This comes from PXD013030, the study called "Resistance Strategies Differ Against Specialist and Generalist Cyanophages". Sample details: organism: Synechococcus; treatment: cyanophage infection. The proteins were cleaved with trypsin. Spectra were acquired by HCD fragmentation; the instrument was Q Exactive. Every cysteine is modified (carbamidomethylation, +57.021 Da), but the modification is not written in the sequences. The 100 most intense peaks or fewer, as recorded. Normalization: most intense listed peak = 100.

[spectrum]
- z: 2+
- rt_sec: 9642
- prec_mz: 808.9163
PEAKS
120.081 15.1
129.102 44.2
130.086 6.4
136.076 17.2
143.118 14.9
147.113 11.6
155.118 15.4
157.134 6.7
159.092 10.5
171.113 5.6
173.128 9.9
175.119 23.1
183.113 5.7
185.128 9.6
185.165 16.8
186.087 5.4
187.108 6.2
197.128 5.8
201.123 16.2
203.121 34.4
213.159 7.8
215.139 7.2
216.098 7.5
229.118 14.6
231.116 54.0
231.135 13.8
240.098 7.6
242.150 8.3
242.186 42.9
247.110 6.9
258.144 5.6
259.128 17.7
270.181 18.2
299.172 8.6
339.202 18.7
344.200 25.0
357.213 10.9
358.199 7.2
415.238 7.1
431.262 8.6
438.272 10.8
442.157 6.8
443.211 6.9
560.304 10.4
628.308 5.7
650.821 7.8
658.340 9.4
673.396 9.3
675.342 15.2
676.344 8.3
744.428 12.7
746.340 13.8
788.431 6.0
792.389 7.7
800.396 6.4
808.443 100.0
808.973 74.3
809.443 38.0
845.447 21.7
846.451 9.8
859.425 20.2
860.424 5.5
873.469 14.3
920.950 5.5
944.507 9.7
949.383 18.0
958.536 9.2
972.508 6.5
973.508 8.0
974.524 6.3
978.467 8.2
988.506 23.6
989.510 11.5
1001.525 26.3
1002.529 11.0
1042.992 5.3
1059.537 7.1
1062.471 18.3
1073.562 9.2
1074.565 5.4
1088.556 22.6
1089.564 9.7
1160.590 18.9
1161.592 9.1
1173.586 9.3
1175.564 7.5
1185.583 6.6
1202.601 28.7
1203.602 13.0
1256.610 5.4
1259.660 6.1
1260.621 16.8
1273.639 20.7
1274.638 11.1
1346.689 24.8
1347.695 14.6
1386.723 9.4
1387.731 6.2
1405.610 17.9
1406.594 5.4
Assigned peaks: 129.102 is y1-H2O, 130.086 is y1-NH3, 147.113 is y1, 203.121 is a2, 216.098 is int SGA, 231.116 is b2, 299.172 is int LAN, 344.200 is b3, 415.238 is b4, 431.262 is y4, 443.211 is int EALE, 560.304 is y5, 744.428 is y7, 873.469 is y8, 944.507 is y9, 1001.525 is y10, 1002.529 is y10 13C, 1088.556 is y11, 1089.564 is y11 13C, 1185.583 is y12-NH3, 1202.601 is y12, 1203.602 is y12 13C, 1256.610 is y13-NH3, 1273.639 is y13, 1274.638 is y13 13C, 1386.723 is y14, 1387.731 is y14 13C
First choice: VMLANSGAEALENAVK
Posterior probability: 99%
Competing matches: none found
Theoretical neutral mass: 1615.8240 Da
Precursor error: -3.7 ppm
Bond coverage: 11 of 15
Precursor neutral mass: 1615.818 Da
Residues whose order the peaks leave open: V1-M2, A10-L11, N13-V15